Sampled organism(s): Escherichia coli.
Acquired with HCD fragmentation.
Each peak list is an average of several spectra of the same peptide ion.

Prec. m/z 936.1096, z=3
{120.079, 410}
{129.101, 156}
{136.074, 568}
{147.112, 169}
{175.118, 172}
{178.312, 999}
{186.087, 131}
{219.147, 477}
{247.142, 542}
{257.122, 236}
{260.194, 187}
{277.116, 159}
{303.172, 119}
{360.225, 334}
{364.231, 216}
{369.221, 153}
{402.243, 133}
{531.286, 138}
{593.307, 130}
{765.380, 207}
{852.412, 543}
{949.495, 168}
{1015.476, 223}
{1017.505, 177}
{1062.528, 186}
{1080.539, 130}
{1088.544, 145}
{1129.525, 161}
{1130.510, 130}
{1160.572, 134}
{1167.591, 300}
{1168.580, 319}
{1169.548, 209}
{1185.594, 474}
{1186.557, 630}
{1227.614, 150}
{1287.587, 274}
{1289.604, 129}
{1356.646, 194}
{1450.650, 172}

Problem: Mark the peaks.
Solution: y10 (1186.557), Y immonium (136.074), y7 (852.412), F immonium (120.079), y11 (1287.587), internal QQ (257.122), y8 (1015.476), b3 (364.231), y6 (765.380), b11 (1356.646), b9-H2O (1062.528), y1 (175.118), y12 (1450.650), b8 (949.495), y9 (1129.525), internal FE (277.116), b10 (1227.614), y4 (531.286), y3 (402.243), b9 (1080.539), y9 M+1 (1130.510), y2 (303.172)

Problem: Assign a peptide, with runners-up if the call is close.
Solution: IIHIEQQSMFEYTGNYSSFEVQR - 99%